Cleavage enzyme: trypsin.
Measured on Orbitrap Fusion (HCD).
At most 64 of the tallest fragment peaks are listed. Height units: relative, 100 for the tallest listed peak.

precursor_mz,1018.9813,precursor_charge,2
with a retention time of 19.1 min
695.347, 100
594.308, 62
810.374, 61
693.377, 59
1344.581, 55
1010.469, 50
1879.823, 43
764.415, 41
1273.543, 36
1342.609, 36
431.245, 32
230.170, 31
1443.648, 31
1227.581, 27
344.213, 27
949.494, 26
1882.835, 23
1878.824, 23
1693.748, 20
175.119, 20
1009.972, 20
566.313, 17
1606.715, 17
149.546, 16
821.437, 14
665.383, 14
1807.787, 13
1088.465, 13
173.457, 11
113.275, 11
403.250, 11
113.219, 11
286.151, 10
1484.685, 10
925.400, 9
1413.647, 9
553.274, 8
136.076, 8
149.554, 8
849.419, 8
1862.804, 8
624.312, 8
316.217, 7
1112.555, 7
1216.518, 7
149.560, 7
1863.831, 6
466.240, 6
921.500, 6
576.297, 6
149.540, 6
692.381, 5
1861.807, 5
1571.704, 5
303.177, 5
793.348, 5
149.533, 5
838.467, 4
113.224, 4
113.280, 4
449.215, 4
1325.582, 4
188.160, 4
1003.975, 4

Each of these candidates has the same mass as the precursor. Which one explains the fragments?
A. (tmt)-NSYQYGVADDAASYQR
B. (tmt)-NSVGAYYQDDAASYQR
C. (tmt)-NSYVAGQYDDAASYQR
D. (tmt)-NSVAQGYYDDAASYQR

Answer: C

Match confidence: almost certain, 99%
Fragment assignments:
| m/z | ion |
|---|---|
| 175.12 | y1 |
| 303.18 | y2 |
| 466.24 | y3 |
| 553.27 | y4 |
| 624.31 | y5 |
| 695.35 | y6 |
| 810.37 | y7 |
| 925.40 | y8 |
| 1088.47 | y9 |
| 1216.52 | y10 |
| 1273.54 | y11 |
| 1344.58 | y12 |
| 1443.65 | y13 |
| 1606.72 | y14 |
| 1693.75 | y15 |
| 344.21 | b1 |
| 431.25 | b2 |
| 594.31 | b3 |
| 693.38 | b4 |
| 764.42 | b5 |
| 821.44 | b6 |
| 949.49 | b7 |
| 1112.56 | b8 |
| 1227.58 | b9 |
| 1342.61 | b10 |
| 1413.65 | b11 |
| 1484.69 | b12 |
| 1571.70 | b13 |
| 286.15 | y2-17 |
| 449.22 | y3-17 |
| 793.35 | y7-17 |
| 576.30 | b3-18 |
| 1325.58 | b10-17 |
| 316.22 | a1 |
| 403.25 | a2 |
| 566.31 | a3 |
| 665.38 | a4 |
| 921.50 | a7 |
| 1009.97 | p-18^2+ |
| 1010.47 | p-17^2+ |
| 136.08 | imm. Y |
| 230.17 | cleaved tag |